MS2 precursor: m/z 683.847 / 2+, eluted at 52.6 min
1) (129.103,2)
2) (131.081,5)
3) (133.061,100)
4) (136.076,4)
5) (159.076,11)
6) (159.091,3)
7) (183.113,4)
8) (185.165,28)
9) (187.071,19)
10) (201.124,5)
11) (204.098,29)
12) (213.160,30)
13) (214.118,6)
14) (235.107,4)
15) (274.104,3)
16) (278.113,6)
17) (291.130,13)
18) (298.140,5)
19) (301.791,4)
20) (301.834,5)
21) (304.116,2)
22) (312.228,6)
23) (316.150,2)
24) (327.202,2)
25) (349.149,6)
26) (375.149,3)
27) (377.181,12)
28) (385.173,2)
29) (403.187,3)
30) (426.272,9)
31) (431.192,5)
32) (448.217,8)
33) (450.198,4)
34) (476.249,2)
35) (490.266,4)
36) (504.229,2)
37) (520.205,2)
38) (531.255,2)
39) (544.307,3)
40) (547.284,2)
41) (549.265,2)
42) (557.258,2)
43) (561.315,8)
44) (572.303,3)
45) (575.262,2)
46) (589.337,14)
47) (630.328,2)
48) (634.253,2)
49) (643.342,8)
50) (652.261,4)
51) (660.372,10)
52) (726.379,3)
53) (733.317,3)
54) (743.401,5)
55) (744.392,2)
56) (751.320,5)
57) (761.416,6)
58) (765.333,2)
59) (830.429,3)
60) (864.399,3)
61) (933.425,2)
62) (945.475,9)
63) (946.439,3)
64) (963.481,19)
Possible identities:
1) VIVNYATSDISAN	secure, 99%
Modified residues: none
Chemical formula: C59H95N15O22
Monoisotopic mass: 1365.6776 Da
Matched intensity: 82%
Backbone bonds with an ion: 10 of 12
Organism: Sordaria macrospora
Observed mass: 1365.679 Da
Peptide ends: one end was not made by the enzyme
Ions assigned:
1) (129.103,2) n/a
2) (131.081,5) int. SA-CO
3) (133.061,100) y1
4) (136.076,4) Y immonium
5) (159.076,11) int. SA
6) (159.091,3) n/a
7) (183.113,4) int. IS-H2O
8) (185.165,28) a2
9) (187.071,19) y2-NH3
10) (201.124,5) int. IS
11) (204.098,29) y2
12) (213.160,30) b2
13) (214.118,6) int. VN
14) (235.107,4) int. YA
15) (274.104,3) y3-NH3
16) (278.113,6) int. NY
17) (291.130,13) y3
18) (298.140,5) int. SDI-H2O
19) (301.791,4) n/a
20) (301.834,5) n/a
21) (304.116,2) int. TSD
22) (312.228,6) b3
23) (316.150,2) int. SDI
24) (327.202,2) int. IVN
25) (349.149,6) int. NYA
26) (375.149,3) int. ATSD
27) (377.181,12) int. VNY
28) (385.173,2) n/a
29) (403.187,3) n/a
30) (426.272,9) b4
31) (431.192,5) n/a
32) (448.217,8) int. VNYA
33) (450.198,4) int. NYAT
34) (476.249,2) n/a
35) (490.266,4) int. IVNY
36) (504.229,2) n/a
37) (520.205,2) n/a
38) (531.255,2) n/a
39) (544.307,3) n/a
40) (547.284,2) n/a
41) (549.265,2) n/a
42) (557.258,2) n/a
43) (561.315,8) n/a
44) (572.303,3) b5-NH3
45) (575.262,2) n/a
46) (589.337,14) b5
47) (630.328,2) n/a
48) (634.253,2) n/a
49) (643.342,8) b6-NH3
50) (652.261,4) n/a
51) (660.372,10) b6
52) (726.379,3) n/a
53) (733.317,3) n/a
54) (743.401,5) n/a
55) (744.392,2) b7-NH3
56) (751.320,5) n/a
57) (761.416,6) b7
58) (765.333,2) n/a
59) (830.429,3) n/a
60) (864.399,3) n/a
61) (933.425,2) n/a
62) (945.475,9) b9-H2O
63) (946.439,3) n/a
64) (963.481,19) b9

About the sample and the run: Sampled organism(s): Sordaria macrospora. Conditions of this sample: strain: R19027 (wild type); genotype: wild type; genome: PRJNA391581; material: mycelium; time: 7 days; medium: BMM liquid medium; method: trypsin digestion, pH 8. Protein cleavage by trypsin.